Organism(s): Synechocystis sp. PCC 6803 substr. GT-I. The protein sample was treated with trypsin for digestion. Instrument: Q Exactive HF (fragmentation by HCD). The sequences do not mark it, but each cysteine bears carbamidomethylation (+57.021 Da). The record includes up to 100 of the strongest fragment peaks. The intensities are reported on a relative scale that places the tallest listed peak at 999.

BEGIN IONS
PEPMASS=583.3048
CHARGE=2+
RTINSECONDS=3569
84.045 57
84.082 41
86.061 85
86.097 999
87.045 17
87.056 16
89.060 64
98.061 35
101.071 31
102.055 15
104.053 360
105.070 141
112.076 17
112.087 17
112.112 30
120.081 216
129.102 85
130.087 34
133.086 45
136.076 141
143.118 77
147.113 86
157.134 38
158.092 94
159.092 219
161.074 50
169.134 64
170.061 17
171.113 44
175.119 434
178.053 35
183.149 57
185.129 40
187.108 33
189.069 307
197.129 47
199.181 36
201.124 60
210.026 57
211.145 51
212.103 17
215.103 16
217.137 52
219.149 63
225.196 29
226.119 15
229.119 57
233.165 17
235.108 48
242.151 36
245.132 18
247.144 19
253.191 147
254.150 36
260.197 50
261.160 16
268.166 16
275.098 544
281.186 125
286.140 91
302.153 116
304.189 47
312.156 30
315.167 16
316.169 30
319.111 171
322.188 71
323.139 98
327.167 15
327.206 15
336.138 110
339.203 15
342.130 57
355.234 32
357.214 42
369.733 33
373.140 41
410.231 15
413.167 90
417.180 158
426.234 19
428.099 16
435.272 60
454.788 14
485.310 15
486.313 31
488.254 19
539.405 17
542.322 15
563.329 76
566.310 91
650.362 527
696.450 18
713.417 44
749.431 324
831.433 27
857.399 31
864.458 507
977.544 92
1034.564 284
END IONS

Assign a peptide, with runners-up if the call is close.
MGLDVSQLFR
Assignment confidence: confident
Runners-up: none in contention

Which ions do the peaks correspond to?
84.045 is Q-NH3 immonium, 86.097 is L/I immonium, 101.071 is Q immonium, 104.053 is M immonium, 112.087 is R-NH3 immonium, 120.081 is F immonium, 143.118 is internal GL-CO, 158.092 is y1-NH3, 161.074 is a2, 171.113 is internal GL, 175.119 is y1, 187.108 is internal VS, 189.069 is b2, 201.124 is internal LD-CO, 215.103 is internal DV, 229.119 is internal LD, 233.165 is internal LF-CO, 242.151 is internal QL, 261.160 is internal LF, 286.140 is internal GLD, 302.153 is b3, 315.167 is internal VSQ, 322.188 is y2, 417.180 is b4, 435.272 is y3, 563.329 is y4, 650.362 is y5, 749.431 is y6, 864.458 is y7, 977.544 is y8, 1034.564 is y9

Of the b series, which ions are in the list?
b2, b3 and b4.

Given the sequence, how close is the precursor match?
The error is -0.9 ppm, given a calculated m/z of 583.3053.

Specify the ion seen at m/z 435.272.
m/z 435.272 represents y3, namely the last 3 residues (LFR), charge 1+.

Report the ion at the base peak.
The peak at m/z 86.097 is L/I immonium: the immonium ion of leucine or isoleucine.